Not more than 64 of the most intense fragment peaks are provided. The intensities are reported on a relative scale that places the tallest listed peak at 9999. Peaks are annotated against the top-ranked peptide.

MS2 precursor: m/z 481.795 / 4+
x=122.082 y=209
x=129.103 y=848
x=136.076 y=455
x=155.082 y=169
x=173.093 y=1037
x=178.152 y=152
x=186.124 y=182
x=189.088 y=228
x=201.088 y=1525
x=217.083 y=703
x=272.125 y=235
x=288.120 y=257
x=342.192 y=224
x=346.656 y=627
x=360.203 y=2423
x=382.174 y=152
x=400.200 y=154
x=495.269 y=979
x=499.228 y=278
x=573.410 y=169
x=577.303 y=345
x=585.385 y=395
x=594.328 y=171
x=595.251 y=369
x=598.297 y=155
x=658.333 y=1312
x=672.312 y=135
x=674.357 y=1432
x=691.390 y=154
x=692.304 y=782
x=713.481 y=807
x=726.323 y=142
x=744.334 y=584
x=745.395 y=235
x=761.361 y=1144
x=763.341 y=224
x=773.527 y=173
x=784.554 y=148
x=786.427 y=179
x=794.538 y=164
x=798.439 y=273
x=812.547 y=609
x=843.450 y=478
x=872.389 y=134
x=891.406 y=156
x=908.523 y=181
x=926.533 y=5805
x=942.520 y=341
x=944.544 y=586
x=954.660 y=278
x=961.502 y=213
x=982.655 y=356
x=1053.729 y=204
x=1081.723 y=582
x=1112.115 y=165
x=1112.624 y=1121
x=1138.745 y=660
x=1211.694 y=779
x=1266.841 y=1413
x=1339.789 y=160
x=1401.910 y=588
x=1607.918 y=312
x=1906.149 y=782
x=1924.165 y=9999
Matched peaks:
* 495.269 = y4+
* 658.333 = y5+
* 786.427 = y6+
* 843.450 = y7+
* 942.520 = y8+
* 1112.624 = y10+
* 1211.694 = y11+
* 1339.789 = y12+
* 585.385 = b5+
* 713.481 = b6+
* 812.547 = b7+
* 982.655 = b9+
* 1081.723 = b10+
* 1138.745 = b11+
* 1266.841 = b12+
* 794.538 = b7-H2O+
* 784.554 = a7+
* 954.660 = a9+
* 1053.729 = a10+
* 1924.165 = p+
* 136.076 = immonium Y
Match: AKRTKKVGIVGKYGTRY-(-0.98) [almost certain, 99%]
PTMs: amidation on the C-terminus
Theoretical neutral mass: 1923.1530 Da
Share of listed intensity explained: 46%
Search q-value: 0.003
Protein: Large ribosomal subunit protein eL43 (RPL37A, P61513)
Species: Homo sapiens
Measured neutral mass: 1923.151 Da
Residues the ladder does not order: A1-K5, G8-I9, G14-Y17
Looks chimeric with: AEYVHGSQA, 2+, precursor 481.22. Ions: b2+ 201.088, y5+ 499.228, y6+ 598.297, b7+ 744.334, y7+ 761.361, b8+ 872.389

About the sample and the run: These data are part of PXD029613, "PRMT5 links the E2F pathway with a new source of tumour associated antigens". The sample originates from Homo sapiens. Sample details: strain: HCT116; material: colon cancer cells. Note that the peptides were measured with no protease digestion. The measurements were made on Orbitrap Fusion Lumos.